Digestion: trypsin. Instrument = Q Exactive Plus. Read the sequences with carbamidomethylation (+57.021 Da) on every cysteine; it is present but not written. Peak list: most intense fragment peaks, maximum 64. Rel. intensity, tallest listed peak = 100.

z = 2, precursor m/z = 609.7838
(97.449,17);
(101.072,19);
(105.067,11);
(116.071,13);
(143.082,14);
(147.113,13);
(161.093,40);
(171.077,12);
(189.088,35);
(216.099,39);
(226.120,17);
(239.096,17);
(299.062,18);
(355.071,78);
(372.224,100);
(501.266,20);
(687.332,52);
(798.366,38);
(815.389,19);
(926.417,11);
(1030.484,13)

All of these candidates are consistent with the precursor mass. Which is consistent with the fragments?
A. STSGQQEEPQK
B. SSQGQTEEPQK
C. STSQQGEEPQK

(C)

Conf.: confident, 99%
Peak labels: 147.113 y1 | 372.224 y3 | 501.266 y4 | 687.332 y6 | 815.389 y7 | 1030.484 y9 | 189.088 b2 | 798.366 y7-17 | 926.417 y8-17 | 171.077 b2-18 | 161.093 a2 | 216.099 int SQ | 226.120 int PQ | 101.072 Q immonium